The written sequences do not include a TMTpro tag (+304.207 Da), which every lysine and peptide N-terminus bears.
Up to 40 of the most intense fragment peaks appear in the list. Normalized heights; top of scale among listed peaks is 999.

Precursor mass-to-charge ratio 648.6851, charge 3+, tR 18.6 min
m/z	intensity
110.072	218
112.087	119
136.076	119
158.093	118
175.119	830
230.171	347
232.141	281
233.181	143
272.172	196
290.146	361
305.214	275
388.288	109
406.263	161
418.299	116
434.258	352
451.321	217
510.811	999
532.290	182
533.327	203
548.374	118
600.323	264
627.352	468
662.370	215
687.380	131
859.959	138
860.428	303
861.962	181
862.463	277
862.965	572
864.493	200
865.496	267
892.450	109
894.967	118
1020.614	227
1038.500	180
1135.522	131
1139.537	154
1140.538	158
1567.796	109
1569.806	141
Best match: EVEM(ox)DAVGKEGR
Certainty: 99%
Could also be: none close
Theoretical neutral mass: 1943.0279 Da | Explained intensity: 46% | Cleavages seen: 6 of 11 | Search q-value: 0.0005 | Taxon: Mus musculus | Observed mass: 1943.033 Da | Order not shown by the fragments: M4-D5, A6-E10
Peak assignments: 510.811 y7++; 175.119 y1+; 627.352 parent-CH4SO+++; 434.258 b1+; 860.428 b5-CH4SO+; 232.141 y2+; 305.214 tag ion; 1020.614 y7+; 662.370 b3+; 533.327 b2+; 406.263 a1+; 112.087 R-NH3 immonium; 158.093 y1-NH3+

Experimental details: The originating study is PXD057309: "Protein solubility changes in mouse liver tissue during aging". Taxonomy: Mus musculus. The study examines how protein solubility changes in mouse liver with age, profiling soluble and insoluble (insolubilome) protein fractions. Liver tissue fractions from mice of different ages were TMT 18-plex labelled, pooled and fractionated, so each run holds all conditions. Recorded for this sample: run type: fraction series; material: liver; fraction: 22. The digestion used trypsin. Acquired on Orbitrap Exploris 480 with HCD.